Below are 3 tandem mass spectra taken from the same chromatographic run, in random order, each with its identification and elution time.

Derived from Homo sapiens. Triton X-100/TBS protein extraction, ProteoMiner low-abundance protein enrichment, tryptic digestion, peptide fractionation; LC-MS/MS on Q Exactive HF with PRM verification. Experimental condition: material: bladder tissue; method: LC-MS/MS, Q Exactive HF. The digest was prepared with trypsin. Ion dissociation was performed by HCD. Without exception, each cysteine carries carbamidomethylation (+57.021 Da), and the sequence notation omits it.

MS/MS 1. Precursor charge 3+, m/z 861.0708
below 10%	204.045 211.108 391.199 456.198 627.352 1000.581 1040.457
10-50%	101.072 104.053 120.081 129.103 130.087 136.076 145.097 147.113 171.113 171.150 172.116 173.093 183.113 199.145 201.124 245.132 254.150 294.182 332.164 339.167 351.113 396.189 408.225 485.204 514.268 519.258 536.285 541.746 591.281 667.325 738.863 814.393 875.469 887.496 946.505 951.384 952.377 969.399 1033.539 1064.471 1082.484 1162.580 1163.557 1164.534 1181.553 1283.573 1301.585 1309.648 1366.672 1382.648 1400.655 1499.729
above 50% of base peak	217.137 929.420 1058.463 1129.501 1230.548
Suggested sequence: MLSSYTDNGIVVATAEDFMQNFK
Match confidence: high
Alternatives: none close
Fragment assignments: 217.137 [a2], 1058.463 [y8], 1230.548 [y10], 1129.501 [y9], 929.420 [y7], 408.225 [y3], 245.132 [b2], 1301.585 [y11], 969.399 [b9], 814.393 [y6], 1082.484 [b10], 667.325 [y5], 120.081 [immonium F], 536.285 [y4], 1181.553 [b11], 294.182 [y2], 147.113 [y1], 173.093 [internal AT], 201.124 [internal LS], 104.053 [immonium M], 1400.655 [y12], 519.258 [y4-NH3], 199.145 [internal VV], 145.097 [internal AT-CO], 101.072 [immonium Q], 171.150 [internal VV-CO], 1064.471 [b10-H2O], 1283.573 [y11-H2O], 332.164 [b3], 1164.534 [b11-NH3], 136.076 [immonium Y], 952.377 [b9-NH3], 129.103 [y1-H2O], 951.384 [b9-H2O], 183.113 [internal LS-H2O], 1499.729 [y13], 130.087 [y1-NH3], 171.113 [internal GI], 1382.648 [y12-H2O], 1040.457 [y8-H2O], 391.199 [y3-NH3]
RT: 107.1 min

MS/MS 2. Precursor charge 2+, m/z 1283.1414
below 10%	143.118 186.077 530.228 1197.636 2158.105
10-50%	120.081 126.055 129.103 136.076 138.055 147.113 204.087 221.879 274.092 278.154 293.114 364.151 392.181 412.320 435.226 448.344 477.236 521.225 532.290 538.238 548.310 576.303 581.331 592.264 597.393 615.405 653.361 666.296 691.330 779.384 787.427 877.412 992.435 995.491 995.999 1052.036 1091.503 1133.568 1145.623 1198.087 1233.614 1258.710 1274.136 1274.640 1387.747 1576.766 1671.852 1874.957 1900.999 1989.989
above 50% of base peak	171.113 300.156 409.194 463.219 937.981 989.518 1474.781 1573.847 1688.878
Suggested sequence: VAEYLDWDVSELRPILQEMMK
Match confidence: high
Alternatives: none close
Fragment assignments: 300.156 [b3], 937.981 [y15^2], 409.194 [y3], 989.518 [y8], 463.219 [b4], 1573.847 [y13], 1474.781 [y12], 171.113 [b2], 1688.878 [y14], 278.154 [y2], 691.330 [b6], 1274.640 [p-NH3^2], 992.435 [b8], 1989.989 [y16], 1145.623 [y9], 435.226 [a4], 1874.957 [y15], 538.238 [y4], 136.076 [immonium Y], 1576.766 [b13], 1258.710 [y10], 147.113 [y1], 1133.568 [y18^2], 477.236 [internal AEYL], 576.303 [b5], 779.384 [y6], 364.151 [internal AEY], 1233.614 [y20^2], 548.310 [a5], 995.999 [y16^2 13C], 293.114 [internal EY], 1387.747 [y11], 1052.036 [y17^2], 877.412 [b7], 1198.087 [y19^2], 666.296 [y5], 129.103 [y1-H2O], 1091.503 [b9], 392.181 [internal YLD], 1274.136 [p-H2O^2], 521.225 [internal EYLD], 787.427 [y13^2], 995.491 [y16^2], 1671.852 [y14-NH3], 581.331 [internal PILQE], 530.228 [internal LDWD], 143.118 [a2]
RT: 106.9 min

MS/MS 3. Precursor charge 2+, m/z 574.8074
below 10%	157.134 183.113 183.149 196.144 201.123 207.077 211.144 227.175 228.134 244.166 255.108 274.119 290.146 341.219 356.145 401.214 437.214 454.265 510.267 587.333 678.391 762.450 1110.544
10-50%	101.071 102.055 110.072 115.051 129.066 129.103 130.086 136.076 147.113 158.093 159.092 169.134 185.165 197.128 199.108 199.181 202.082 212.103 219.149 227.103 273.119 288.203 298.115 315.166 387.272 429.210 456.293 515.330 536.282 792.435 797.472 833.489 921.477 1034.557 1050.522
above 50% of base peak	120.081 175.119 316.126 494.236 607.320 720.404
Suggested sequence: (carb)-ASNLLLGFDR
Match confidence: high
Alternatives: none close
Fragment assignments: 607.320 [y5], 175.119 [y1], 120.081 [immonium F], 720.404 [y6], 494.236 [y4], 316.126 [b3], 429.210 [b4], 298.115 [b3-H2O], 115.051 [b1], 202.082 [b2], 273.119 [y2-NH3], 833.489 [y7], 199.181 [internal LL-CO], 315.166 [internal SNL], 1034.557 [y9], 158.093 [y1-NH3], 290.146 [y2], 437.214 [y3], 401.214 [a4], 341.219 [internal NLL], 228.134 [internal NL], 227.175 [internal LL]
RT: 94.0 min